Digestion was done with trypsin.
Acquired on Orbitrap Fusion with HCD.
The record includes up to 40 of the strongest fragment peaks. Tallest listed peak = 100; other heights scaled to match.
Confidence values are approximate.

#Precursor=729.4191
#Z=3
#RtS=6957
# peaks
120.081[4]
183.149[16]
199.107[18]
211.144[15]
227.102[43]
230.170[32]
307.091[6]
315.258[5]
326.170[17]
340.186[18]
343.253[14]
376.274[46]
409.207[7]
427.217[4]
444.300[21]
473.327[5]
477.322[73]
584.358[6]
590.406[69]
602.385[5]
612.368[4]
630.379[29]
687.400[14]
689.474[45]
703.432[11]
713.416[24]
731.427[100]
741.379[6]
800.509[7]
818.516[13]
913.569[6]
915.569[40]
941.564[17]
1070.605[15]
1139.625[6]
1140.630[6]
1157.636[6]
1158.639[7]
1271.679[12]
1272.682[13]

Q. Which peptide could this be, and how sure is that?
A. [+229.1629]-LTWTPLESNPEVLTK[+229.1629] [99%]

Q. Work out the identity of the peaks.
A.
- y1, 376.274
- y2, 477.322
- y3, 590.406
- y4, 689.474
- y5, 818.516
- y6, 915.569
- b1, 343.253
- b2, 444.300
- b3, 630.379
- b4, 731.427
- b6, 941.564
- b7, 1070.605
- b8, 1157.636
- b9, 1271.679
- y5-H2O, 800.509
- b3-H2O, 612.368
- b4-H2O, 713.416
- b8-H2O, 1139.625
- a1, 315.258
- a3, 602.385
- a4, 703.432
- a6, 913.569
- internal PL-CO, 183.149
- internal TP, 199.107
- internal PL, 211.144
- internal PE, 227.102
- internal PEV, 326.170
- internal PLE, 340.186
- internal PLES, 427.217
- whole tag, 230.170
- b8-H2O M+1, 1140.630
- b8 M+1, 1158.639
- b9 M+1, 1272.682